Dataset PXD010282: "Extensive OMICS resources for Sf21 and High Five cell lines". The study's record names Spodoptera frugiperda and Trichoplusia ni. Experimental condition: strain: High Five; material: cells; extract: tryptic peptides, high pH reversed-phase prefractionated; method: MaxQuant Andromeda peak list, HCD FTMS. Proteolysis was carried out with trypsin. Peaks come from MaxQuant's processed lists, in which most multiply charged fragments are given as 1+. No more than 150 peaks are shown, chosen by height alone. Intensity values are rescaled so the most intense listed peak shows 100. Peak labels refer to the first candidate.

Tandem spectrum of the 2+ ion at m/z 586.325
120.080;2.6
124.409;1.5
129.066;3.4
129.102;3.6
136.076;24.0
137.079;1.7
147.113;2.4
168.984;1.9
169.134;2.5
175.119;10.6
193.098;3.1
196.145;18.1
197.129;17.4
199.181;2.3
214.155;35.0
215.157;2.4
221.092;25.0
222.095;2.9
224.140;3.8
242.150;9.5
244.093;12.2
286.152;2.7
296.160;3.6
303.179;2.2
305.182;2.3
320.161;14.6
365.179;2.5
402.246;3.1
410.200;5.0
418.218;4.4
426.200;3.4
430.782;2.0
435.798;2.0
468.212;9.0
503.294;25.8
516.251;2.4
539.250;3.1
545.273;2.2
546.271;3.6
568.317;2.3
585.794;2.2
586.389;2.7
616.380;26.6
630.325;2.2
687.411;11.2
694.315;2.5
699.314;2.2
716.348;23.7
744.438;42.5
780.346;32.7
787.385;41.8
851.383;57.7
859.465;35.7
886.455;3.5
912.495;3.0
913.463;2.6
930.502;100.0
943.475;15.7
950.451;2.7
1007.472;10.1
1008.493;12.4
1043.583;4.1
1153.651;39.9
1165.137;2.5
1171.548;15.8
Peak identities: 930.502: y9 | 744.438: y7 | 859.465: y8 | 214.155: a2 | 616.380: y5 | 503.294: y4 | 244.093: internal ADG | 687.411: y6 | 175.119: y1 | 242.150: b2 | 468.212: b5-NH3 | 410.200: b4-H2O | 1043.583: y10 | 224.140: b2-H2O | 296.160: b3-NH3 | 129.066: internal GA | 539.250: b6-NH3 | 402.246: y3 | 912.495: y9-H2O | 286.152: y2-NH3 | 913.463: y9-NH3 | 215.157: a2 M+1 | 303.179: y2
Peptide: QIADGAITVQR (confidence 99%)
Molecular formula: C49H86N16O17; Calculated mass: 1170.6357 Da; Share of listed intensity explained: 46%; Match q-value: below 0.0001; Protein: CRK SH3-binding GNRP (LOC113492608, A0A7E5VCF4); Stretches of unproven order: none